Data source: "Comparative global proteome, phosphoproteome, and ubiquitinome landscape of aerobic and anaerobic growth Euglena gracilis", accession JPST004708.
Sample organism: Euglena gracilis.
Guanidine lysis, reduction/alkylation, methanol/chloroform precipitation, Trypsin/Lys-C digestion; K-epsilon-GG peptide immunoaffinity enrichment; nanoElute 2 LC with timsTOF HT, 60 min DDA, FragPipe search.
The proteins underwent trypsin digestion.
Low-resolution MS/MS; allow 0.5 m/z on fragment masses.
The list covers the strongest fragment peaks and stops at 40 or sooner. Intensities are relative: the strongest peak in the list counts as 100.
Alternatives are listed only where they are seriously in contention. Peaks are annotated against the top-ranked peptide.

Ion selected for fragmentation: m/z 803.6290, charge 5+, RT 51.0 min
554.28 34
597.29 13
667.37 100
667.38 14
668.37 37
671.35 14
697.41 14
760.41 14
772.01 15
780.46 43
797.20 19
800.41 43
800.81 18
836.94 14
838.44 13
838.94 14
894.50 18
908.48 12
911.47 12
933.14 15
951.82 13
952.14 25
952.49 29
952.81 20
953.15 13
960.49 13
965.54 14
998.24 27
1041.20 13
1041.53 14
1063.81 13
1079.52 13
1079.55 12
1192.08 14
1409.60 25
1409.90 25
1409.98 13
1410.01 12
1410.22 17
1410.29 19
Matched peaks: 554.28: y4; 667.37: y5; 671.35: b13++; 780.46: y6; 838.94: b16++; 894.50: y7; 933.14: b26+++; 960.49: b18++; 965.54: y8; 1041.20: b30+++
Proposed sequence: AAEIKNGRLAM[Oxidation]IGMFGLEVQNHVTAQGPVANLIEHLR
Probability correct: 70%
Other candidates: AAEIKNGRLAMIGM[Oxidation]FGLEVQNHVTAQGPVANLIEHLR, probability 20%
Positional isomers that this scan does not fully resolve.